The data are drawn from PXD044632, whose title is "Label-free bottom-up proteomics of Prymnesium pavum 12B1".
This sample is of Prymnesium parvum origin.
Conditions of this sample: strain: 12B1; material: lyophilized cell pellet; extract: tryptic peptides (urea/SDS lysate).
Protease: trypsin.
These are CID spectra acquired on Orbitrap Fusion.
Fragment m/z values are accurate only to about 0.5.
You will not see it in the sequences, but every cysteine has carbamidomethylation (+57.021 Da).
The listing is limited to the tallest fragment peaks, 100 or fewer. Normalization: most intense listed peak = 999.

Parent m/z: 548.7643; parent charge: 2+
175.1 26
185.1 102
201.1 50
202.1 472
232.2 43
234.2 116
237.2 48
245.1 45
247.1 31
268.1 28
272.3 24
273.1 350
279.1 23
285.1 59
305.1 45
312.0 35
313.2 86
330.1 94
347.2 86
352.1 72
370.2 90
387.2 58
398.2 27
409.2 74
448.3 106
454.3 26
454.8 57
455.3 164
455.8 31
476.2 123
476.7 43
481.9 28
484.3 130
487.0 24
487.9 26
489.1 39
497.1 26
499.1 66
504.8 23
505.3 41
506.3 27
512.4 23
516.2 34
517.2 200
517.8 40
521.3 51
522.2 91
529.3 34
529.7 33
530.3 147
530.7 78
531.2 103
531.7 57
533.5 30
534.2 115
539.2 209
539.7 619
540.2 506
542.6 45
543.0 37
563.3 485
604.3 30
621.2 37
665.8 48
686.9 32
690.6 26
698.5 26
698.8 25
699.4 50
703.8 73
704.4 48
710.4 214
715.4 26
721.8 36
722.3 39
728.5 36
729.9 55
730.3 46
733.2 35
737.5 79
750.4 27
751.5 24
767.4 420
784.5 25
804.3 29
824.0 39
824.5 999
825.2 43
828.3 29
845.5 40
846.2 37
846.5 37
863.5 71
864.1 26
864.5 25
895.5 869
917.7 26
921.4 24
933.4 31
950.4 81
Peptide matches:
1. SNAGGFSELSK | 99%
Mods: none | Calculated mass: 1095.5197 Da | Mass error: -5.1 ppm | Share of listed intensity explained: 61% | From protein: Apple domain-containing protein (AB1Y20_009732, A0AB34K2C5) | Location: 346-356 | Measured neutral mass: 1095.514 Da | Stretches of unproven order: S1-N2
Identified fragments: [(185.1, "b2-NH3"), (202.1, "b2"), (234.2, "y2"), (245.1, "a3"), (273.1, "b3"), (313.2, "b4-NH3"), (330.1, "b4"), (347.2, "y3"), (370.2, "b5-NH3"), (387.2, "b5"), (448.3, "y9(2+)"), (476.2, "y4"), (516.2, "b6-H2O"), (517.2, "b6-NH3"), (534.2, "b6"), (539.7, "parent-H2O(2+)"), (563.3, "y5"), (604.3, "b7-NH3"), (621.2, "b7"), (710.4, "y6"), (767.4, "y7"), (824.5, "y8"), (845.5, "b9-H2O"), (863.5, "b9"), (895.5, "y9"), (933.4, "b10-NH3"), (950.4, "b10")]